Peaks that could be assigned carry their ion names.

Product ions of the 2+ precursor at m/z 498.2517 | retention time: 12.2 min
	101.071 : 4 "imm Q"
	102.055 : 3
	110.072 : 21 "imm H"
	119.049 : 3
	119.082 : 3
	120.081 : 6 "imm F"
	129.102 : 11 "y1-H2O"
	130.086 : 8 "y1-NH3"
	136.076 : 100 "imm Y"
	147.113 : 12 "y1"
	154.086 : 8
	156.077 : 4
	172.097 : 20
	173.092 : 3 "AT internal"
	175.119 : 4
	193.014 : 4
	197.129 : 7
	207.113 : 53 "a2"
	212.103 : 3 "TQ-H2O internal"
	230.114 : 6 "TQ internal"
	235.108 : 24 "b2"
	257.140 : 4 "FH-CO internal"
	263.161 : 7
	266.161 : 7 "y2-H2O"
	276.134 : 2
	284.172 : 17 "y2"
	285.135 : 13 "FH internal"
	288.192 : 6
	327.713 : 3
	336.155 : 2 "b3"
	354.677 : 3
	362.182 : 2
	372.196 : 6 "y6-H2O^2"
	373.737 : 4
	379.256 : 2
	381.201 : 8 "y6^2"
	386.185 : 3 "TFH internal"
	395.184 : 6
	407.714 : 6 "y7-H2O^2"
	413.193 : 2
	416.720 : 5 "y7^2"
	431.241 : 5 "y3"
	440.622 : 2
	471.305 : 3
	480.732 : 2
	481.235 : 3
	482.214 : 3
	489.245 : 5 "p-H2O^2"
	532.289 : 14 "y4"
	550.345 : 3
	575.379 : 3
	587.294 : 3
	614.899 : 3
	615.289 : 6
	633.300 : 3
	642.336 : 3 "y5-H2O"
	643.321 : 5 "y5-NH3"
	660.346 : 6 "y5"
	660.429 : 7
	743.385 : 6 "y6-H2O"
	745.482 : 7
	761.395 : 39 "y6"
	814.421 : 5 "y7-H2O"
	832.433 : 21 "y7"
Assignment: YATQTFHK
Confidence: confident, 99%
Formula: C46H66N12O13 | Theoretical neutral mass: 994.4872 Da | Bond coverage: 7 of 7 | Protein: Plasma kallikrein (KLKB1, P03952) | Location: 152-159 | Measured neutral mass: 994.489 Da

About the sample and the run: The sample was obtained from Homo sapiens. Fragmentation by HCD.